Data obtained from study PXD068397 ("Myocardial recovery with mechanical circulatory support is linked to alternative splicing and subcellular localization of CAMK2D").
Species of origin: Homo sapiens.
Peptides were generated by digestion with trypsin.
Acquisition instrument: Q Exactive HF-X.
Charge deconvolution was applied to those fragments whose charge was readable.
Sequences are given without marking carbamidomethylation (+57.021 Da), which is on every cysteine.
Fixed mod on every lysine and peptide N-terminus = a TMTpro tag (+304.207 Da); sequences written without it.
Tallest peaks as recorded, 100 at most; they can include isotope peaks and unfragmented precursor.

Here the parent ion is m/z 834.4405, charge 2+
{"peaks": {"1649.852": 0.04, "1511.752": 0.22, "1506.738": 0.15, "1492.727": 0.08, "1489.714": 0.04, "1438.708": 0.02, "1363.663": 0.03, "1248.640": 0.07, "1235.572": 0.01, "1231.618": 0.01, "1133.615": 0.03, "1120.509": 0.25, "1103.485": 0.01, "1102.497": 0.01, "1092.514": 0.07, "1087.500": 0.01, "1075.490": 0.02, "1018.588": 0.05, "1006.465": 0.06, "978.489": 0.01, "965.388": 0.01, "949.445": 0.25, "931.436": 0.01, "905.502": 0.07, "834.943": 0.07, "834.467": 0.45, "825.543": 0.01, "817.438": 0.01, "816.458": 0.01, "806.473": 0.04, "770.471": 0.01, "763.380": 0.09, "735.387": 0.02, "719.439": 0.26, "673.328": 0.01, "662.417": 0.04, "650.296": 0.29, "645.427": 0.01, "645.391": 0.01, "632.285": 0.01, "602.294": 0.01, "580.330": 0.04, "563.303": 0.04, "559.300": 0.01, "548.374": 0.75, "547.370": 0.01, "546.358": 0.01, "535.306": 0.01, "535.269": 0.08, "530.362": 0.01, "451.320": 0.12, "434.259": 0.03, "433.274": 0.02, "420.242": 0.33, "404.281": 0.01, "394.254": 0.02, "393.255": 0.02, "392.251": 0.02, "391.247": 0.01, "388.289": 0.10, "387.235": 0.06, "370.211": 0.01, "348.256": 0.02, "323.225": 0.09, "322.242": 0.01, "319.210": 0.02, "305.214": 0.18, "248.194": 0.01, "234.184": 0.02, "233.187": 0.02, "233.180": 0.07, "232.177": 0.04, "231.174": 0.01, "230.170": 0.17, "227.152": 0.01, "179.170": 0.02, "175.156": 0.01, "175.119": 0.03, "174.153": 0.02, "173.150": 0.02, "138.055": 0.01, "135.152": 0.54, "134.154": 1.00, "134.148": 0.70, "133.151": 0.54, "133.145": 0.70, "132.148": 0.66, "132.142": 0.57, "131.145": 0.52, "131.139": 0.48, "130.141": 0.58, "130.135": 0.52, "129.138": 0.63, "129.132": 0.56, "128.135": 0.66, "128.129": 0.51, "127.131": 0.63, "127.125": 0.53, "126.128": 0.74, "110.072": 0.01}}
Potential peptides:
1) N[+0.9840]DDIADGNPK (prob. 99%)
PTMs: deamidation on N1; Calculated mass: 1666.8659 Da; Precursor error: +0.3 ppm; Explained intensity: 86%; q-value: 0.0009; From protein: Plectin (PLEC, Q15149); Location: 259-268
Assigned peaks: y1+ +K = 451.320; y2+ +P = 548.374; y3+ +N = 662.417; y4+ +G = 719.439; y6+ +AD = 905.502; y7+ +I = 1018.588; y8+ +D = 1133.615; y9+ +D = 1248.640; b1+ +N[+0.9840] = 420.242; b2+ +D = 535.269; b3+ +D = 650.296; b4+ +I = 763.380; b6+ +AD = 949.445; b7+ +G = 1006.465; b8+ +N = 1120.509; y2-H2O+ = 530.362; y3-NH3+ = 645.391; y5-H2O+ = 816.458; y5-NH3+ = 817.438; y9-NH3+ = 1231.618; b3-H2O+ = 632.285; b6-H2O+ = 931.436; b8-H2O+ = 1102.497; b8-NH3+ = 1103.485; a1+ = 392.251; a4+ = 735.387; a8+ = 1092.514; tag ion = 305.214; reporter ion = 126.128; reporter ion = 127.125; reporter ion = 127.131; reporter ion = 128.129; reporter ion = 128.135; reporter ion = 129.132; reporter ion = 129.138; reporter ion = 130.135; reporter ion = 130.141; reporter ion = 131.139; reporter ion = 131.145; reporter ion = 132.142; reporter ion = 132.148; reporter ion = 133.145; reporter ion = 133.151; reporter ion = 134.148; reporter ion = 134.154; reporter ion = 135.152